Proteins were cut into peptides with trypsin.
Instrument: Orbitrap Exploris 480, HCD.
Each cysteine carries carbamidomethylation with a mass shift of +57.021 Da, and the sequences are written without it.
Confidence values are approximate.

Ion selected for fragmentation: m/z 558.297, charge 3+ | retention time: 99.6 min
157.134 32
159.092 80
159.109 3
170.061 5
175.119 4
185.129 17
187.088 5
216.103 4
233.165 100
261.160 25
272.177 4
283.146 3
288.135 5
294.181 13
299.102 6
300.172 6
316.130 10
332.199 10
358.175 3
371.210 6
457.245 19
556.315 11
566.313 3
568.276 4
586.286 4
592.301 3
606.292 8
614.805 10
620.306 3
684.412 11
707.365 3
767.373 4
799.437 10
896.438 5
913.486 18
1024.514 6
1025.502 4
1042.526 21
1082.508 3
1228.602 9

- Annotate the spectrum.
  y2 = 294.181, y3 = 457.245, y4 = 556.315, y5 = 684.412, y6 = 799.437, y7 = 913.486, y8 = 1042.526, y9 = 1228.602, y9++ = 614.805, b2 = 261.160, b3 = 332.199, y8-H2O = 1024.514, y8-NH3 = 1025.502, y9-NH3++ = 606.292, a2 = 233.165, int(IA-CO) = 157.134, int(IA) = 185.129, int(LW-CO) = 272.177, int(WE-CO) = 288.135, int(LW) = 300.172, int(WE) = 316.130, int(NN(deam)K) = 358.175, int(ALW) = 371.210, imm. W = 159.092

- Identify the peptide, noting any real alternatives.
  FIALWENN(deam)KVYFK (near certain, 98%)

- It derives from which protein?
  30K protein 2 (101735447, E5EVW2), residues 148 to 160; number of other genes with the same peptide: 1.